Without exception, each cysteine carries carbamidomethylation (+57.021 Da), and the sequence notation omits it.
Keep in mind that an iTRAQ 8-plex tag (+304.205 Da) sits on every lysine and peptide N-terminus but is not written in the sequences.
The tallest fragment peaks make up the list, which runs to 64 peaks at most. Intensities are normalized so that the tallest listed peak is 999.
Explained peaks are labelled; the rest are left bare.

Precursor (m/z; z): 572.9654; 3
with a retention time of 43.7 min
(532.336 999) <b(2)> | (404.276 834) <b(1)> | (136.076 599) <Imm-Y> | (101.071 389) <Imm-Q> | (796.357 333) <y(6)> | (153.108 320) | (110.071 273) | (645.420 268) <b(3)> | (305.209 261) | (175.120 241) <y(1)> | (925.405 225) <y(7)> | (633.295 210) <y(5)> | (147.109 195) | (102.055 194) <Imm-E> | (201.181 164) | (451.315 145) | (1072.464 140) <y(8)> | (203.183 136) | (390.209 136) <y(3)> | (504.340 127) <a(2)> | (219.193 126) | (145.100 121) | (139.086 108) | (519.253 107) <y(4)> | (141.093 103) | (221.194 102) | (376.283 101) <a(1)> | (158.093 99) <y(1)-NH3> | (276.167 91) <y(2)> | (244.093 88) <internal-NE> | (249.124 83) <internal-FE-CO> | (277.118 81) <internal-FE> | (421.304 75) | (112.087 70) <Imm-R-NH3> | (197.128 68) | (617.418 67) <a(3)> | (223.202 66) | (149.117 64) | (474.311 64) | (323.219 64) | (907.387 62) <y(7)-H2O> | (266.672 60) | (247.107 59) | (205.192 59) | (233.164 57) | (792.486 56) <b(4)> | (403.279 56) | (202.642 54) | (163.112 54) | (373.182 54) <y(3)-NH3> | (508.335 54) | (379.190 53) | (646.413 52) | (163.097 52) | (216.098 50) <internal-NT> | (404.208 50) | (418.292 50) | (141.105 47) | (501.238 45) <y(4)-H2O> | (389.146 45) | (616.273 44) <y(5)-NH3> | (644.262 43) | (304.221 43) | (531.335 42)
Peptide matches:
1. VQIFEYNENTR (confidence 0.99)
Modifications: only the fixed ones
Elemental formula: C69[13C]7H117N20[15N]O24
Monoisotopic mass: 1715.8786 Da
Precursor error: -2.4 ppm
Matched intensity: 63%
Backbone bonds with an ion: 10 of 10
Source protein: Nucleoporin SEH1 (SEH1L, A0A8C2PCS1)
Protein positions: 197-207
Organism: Capra hircus
Observed mass: 1715.874 Da

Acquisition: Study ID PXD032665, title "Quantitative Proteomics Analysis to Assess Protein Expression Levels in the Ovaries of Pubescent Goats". This sample is of Capra hircus origin. Sample details: strain: Anhui white goat; material: ovary; itraq mix: prepubertal and pubertal ovaries. Proteins were digested with trypsin. Tandem mass spectra were obtained on Q Exactive HF.